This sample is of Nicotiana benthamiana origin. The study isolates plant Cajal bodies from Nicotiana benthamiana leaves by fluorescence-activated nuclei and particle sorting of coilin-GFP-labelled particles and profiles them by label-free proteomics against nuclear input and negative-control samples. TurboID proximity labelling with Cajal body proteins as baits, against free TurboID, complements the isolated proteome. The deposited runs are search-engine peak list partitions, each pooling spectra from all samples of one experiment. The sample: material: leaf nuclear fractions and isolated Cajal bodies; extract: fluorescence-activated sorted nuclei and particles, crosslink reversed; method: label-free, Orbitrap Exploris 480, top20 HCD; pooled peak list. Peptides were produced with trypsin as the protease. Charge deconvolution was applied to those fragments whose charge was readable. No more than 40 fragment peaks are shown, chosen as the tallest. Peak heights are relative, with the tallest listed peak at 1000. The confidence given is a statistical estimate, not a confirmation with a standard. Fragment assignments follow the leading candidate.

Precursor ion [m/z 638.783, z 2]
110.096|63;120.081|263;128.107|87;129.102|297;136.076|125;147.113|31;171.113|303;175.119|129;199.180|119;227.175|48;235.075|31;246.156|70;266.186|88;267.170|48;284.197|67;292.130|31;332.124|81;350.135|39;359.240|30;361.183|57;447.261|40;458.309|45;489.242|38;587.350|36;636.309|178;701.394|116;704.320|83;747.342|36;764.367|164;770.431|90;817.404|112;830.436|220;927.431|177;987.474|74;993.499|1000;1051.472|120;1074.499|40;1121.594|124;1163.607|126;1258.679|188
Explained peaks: F immonium 120.08 | Y immonium 136.08 | y1 175.12 | b3-H2O 332.12 | b3 350.14 | y3 361.18 | y4 489.24 | y5 636.31 | y6-NH3 747.34 | y6 764.37 | y7 927.43 | y8 1074.50
Top candidate: DSFYQFQADR (confidence 99%)
Chemical formula: C57H77N15O19
Cleavages seen: 7 of 9
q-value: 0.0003
Precursor neutral mass: 1275.551 Da
Order not shown by the fragments: D1-S2, A8-D9